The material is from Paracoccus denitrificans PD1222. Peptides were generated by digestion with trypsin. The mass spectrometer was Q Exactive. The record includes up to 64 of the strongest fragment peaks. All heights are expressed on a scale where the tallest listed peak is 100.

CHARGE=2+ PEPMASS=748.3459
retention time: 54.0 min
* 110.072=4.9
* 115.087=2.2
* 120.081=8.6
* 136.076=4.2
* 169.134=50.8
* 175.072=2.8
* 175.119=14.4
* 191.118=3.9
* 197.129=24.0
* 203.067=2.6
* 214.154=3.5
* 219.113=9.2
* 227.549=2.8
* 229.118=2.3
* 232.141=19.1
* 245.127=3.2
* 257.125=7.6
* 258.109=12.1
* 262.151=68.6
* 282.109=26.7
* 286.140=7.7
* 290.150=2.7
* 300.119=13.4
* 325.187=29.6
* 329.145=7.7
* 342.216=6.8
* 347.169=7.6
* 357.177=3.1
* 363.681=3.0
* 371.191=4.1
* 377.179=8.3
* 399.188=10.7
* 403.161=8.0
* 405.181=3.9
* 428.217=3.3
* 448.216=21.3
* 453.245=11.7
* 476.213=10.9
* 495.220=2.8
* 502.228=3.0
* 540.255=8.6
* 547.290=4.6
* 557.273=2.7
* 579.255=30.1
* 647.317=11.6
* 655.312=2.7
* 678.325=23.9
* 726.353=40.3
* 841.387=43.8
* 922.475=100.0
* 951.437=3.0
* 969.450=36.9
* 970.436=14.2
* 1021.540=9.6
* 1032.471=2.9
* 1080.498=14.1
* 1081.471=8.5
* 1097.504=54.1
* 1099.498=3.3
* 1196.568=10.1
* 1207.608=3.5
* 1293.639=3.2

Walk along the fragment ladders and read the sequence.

A precursor at m/z 748.3459 with charge 2+ means a neutral mass of 1494.677 Da.

From the C-terminus, the y series, with water plus one proton (19.018) as its origin:
y1 175.119: +156.101 = R
y2 262.151: +87.032 = S
y3 377.179: +115.028 = D
y4 448.216: +71.037 = A
y5 579.255: +131.039 = M
y6 678.325: +99.070 = V
y7 841.387: +163.062 = Y
y8 969.450: +128.063 = Q
y9 1097.504: +128.054 = Q
y10 1196.568: +99.064 = V
y11 1293.639: +97.071 = P
Delta (MH+ - last y): 202.05 = a gap that could be D + S

The b series goes from the N-terminus, and its starting value is a proton (1.007):
b2 203.067: +202.060 = a gap that could be A + M, or D + S
b3 300.119: +97.052 = P
b4 399.188: +99.069 = V
b6 655.312: +256.124 = tentatively Q + Q

Reading, N- to C-terminus: [202.060]PVQQYVMADSR (unresolved stretches are given as masses).

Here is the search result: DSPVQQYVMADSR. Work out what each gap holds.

202.060 = DS (calculated 202.059)
Calculated mass 1494.677 Da; observed 1494.677 Da.

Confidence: 99%
Fragment matches:
m/z 136.076: imm(Y)
m/z 169.134: internal PV-CO
m/z 175.072: a_2
m/z 175.119: y_1
m/z 197.129: internal PV
m/z 203.067: b_2
m/z 245.127: y_2-NH3
m/z 257.125: internal QQ
m/z 262.151: y_2
m/z 282.109: b_3-H2O
m/z 300.119: b_3
m/z 325.187: internal PVQ
m/z 371.191: a_4
m/z 377.179: y_3
m/z 399.188: b_4
m/z 448.216: y_4
m/z 453.245: internal PVQQ
m/z 540.255: y_9-H2O^2+
m/z 579.255: y_5
m/z 647.317: y_11^2+
m/z 655.312: b_6
m/z 678.325: y_6
m/z 841.387: y_7
m/z 951.437: y_8-H2O
m/z 969.450: y_8
m/z 1097.504: y_9
m/z 1196.568: y_10
m/z 1293.639: y_11